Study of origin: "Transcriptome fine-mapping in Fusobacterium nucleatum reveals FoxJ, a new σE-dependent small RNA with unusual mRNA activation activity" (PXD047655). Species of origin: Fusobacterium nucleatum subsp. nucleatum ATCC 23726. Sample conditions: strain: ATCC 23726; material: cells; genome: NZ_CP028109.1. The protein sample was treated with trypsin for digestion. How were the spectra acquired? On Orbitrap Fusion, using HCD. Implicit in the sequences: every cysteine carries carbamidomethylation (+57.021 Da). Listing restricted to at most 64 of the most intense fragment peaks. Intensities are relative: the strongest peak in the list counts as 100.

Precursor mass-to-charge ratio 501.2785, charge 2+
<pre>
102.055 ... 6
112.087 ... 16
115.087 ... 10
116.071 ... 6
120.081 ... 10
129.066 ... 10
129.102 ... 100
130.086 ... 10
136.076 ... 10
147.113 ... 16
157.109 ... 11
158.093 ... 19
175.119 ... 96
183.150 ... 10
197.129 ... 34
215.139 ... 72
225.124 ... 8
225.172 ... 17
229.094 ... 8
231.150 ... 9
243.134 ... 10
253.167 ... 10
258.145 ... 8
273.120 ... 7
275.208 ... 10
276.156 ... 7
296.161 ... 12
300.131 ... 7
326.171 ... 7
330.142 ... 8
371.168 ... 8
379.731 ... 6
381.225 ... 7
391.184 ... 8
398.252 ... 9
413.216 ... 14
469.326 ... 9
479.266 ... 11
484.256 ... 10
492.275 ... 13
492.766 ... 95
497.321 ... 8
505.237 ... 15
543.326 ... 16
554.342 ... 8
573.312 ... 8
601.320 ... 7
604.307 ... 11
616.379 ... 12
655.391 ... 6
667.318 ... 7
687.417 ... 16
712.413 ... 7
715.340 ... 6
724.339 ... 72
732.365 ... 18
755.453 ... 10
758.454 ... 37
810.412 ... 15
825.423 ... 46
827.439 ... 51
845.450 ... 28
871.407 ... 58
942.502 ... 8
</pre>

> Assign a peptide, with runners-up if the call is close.
RLQVGTGDR
Match probability: 0.99

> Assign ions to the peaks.
175.119 y(1)
505.237 y(5)
604.307 y(6)
732.365 y(7)
845.450 y(8)
398.252 b(3)
497.321 b(4)
554.342 b(5)
655.391 b(6)
712.413 b(7)
827.439 b(8)
157.109 y(1)-H2O
158.093 y(1)-NH3
273.120 y(2)-NH3
330.142 y(3)-NH3
715.340 y(7)-NH3
253.167 b(2)-NH3
381.225 b(3)-NH3
810.412 b(8)-NH3
469.326 a(4)
492.275 precursor-H2O^2
492.766 precursor-NH3^2
258.145 internal-VGT
112.087 imm R-NH3

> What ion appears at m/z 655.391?
The peak at m/z 655.391 is assigned to b(6), which represents the first 6 residues (RLQVGT), charge 1+.

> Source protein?
Peptide chain release factor 1 (prfA, Q8R5W0), residues 302 to 310.

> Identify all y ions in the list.
y1, y5, y6, y7 and y8.